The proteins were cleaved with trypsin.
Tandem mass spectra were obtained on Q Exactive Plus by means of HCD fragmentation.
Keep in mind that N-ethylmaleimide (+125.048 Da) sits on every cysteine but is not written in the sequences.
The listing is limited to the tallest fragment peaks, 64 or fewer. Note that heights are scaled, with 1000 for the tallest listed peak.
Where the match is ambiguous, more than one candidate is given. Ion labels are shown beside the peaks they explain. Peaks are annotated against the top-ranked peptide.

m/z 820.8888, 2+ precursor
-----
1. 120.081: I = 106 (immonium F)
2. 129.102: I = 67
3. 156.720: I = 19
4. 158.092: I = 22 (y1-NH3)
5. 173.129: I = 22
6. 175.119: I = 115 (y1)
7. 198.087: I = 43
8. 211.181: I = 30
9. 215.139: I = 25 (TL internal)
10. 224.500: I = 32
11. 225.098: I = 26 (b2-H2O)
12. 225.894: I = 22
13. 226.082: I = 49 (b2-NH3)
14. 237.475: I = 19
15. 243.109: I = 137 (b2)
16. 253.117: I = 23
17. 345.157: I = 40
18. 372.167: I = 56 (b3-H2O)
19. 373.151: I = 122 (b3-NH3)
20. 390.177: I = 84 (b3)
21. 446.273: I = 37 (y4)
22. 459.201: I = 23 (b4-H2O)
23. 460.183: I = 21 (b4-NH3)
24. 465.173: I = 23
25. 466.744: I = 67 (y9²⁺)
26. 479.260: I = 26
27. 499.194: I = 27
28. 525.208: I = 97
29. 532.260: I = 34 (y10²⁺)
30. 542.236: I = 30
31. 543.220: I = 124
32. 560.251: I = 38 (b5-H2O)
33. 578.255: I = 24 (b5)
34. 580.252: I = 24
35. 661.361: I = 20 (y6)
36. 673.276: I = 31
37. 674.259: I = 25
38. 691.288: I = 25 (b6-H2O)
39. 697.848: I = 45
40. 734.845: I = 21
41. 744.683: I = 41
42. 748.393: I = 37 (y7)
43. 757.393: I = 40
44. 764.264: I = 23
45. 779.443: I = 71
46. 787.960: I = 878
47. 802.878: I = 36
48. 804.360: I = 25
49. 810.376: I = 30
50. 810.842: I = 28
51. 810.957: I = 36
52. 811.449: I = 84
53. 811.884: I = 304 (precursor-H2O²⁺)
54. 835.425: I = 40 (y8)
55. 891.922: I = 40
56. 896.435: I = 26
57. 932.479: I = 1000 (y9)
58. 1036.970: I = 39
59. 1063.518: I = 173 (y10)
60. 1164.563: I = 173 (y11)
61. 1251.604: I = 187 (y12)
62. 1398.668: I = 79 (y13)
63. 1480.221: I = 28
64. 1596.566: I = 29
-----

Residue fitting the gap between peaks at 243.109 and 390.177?
With a residue mass of 147.068, phenylalanine (F) matches the gap of 147.068.

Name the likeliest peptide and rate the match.
QNFSTMPSSSQGTLR
Match confidence: confident, 99%

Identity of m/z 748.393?
Ion: y7. m/z: 748.393. Corresponds to the last 7 residues (SSQGTLR), charge 1+.